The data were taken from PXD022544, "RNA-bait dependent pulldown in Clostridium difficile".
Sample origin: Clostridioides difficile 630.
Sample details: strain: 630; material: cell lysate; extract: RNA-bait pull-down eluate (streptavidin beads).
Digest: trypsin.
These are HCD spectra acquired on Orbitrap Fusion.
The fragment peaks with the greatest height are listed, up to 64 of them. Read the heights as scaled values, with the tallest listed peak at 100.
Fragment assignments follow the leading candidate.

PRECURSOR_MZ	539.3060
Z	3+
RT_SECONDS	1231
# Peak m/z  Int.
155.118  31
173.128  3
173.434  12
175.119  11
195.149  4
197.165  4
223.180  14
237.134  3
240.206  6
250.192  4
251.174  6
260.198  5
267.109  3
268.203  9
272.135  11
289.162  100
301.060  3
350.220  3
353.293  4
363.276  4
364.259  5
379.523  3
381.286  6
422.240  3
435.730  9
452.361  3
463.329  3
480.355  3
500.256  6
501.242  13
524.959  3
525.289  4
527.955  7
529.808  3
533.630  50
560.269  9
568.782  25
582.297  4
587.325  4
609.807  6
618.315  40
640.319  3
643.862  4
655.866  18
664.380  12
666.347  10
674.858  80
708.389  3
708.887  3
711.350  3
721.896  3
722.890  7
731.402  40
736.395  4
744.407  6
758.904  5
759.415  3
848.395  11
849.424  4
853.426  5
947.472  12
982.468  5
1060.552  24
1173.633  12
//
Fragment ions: y2 at 289.162; y11^2+ at 674.858; precursor-NH3^3+ at 533.630; y12^2+ at 731.402; y10^2+ at 618.315; b1 at 155.118; y9^2+ at 568.782; b11-NH3^2+ at 655.866; y4 at 501.242; b11^2+ at 664.380; y2-NH3 at 272.135; y1 at 175.119; y11-NH3^2+ at 666.347; y9-NH3^2+ at 560.269; b2 at 268.203; y7^2+ at 435.730; y12-NH3^2+ at 722.890; y8^2+ at 500.256; b3 at 381.286; y10-NH3^2+ at 609.807; b2-NH3 at 251.174; a2 at 240.206; y7-NH3 at 853.426; y8-NH3 at 982.468; b3-NH3 at 364.259; b3-H2O at 363.276; a3 at 353.293; b2-H2O at 250.192; b4 at 480.355; b4-NH3 at 463.329; a4 at 452.361; y5-NH3 at 640.319; internal IVH at 350.220; b7-NH3^2+ at 422.240; internal HE at 267.109; internal VH at 237.134
Top hit: [Delta:H(2)C(2)]-KLIVHENVRPDNR 90%
Theoretical neutral mass: 1614.8954 Da | Precursor mass error: +0.5 ppm | Matched intensity: 77% | Protein: Polyribonucleotide nucleotidyltransferase (pnp, Q18BI4) | Organism: Clostridioides difficile